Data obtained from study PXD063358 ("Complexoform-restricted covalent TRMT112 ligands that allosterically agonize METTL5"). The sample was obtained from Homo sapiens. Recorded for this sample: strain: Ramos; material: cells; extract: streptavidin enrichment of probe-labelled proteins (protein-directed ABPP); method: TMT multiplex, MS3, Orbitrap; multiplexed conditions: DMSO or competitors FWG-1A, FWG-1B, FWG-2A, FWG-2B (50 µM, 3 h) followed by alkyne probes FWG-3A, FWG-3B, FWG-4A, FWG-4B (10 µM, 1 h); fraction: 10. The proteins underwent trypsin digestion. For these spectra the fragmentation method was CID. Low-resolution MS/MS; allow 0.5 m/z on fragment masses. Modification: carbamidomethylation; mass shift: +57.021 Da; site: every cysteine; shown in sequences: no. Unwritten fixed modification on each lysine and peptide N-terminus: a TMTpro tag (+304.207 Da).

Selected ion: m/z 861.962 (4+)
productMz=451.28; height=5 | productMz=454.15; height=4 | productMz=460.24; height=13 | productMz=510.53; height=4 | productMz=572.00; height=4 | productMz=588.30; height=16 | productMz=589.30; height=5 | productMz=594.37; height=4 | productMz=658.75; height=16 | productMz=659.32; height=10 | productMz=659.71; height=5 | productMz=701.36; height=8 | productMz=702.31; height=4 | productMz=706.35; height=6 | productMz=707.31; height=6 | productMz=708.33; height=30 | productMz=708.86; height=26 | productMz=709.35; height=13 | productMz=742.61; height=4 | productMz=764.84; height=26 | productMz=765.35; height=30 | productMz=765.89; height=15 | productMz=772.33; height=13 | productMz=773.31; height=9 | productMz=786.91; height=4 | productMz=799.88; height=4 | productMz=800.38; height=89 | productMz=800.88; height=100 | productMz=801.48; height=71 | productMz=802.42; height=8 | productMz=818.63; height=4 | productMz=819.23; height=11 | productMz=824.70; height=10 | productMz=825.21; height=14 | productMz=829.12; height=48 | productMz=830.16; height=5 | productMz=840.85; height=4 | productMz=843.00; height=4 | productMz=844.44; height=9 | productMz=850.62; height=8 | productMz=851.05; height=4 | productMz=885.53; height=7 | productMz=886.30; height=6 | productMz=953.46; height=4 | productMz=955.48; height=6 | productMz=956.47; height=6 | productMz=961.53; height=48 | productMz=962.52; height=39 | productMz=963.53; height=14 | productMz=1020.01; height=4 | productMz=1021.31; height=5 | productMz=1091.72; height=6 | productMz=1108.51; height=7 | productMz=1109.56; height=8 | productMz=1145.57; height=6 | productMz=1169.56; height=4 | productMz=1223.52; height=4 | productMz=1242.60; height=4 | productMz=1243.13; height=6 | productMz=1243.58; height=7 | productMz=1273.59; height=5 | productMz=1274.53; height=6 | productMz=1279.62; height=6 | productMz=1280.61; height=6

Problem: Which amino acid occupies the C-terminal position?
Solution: It is arginine (R).

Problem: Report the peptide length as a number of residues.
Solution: The peptide is 27 residues long.

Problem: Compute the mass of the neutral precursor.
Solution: Neutral mass: 3443.819 Da; formula: (m/z − 1.00728) × 4.

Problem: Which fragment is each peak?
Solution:
460.24	y(3)+ +WVR
588.30	y(4)+ +Q
701.36	y(5)+ +L
961.53	y(7)+ +PY
1108.51	y(8)+ +F
1279.62	y(10)+ +GN
818.63	y(13)++ +VEQ
658.75	b(9)++
708.86	b(10)++ +V
765.35	b(11)++ +I
800.88	b(12)++ +A
1242.60	b(20)++
589.30	y(4)+ isotope
702.31	y(5)+ isotope
1280.61	y(10)+ isotope

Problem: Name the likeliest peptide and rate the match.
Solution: SVHPYEVAEVIALPVEQGNFPYLQWVR (confidence 0.99)

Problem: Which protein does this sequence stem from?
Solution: Protein CutA (CUTA, O60888), residues 139 to 165.

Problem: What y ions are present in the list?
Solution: y3, y4, y5, y7, y8, y10 and y13.

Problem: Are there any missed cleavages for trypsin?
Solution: It has none.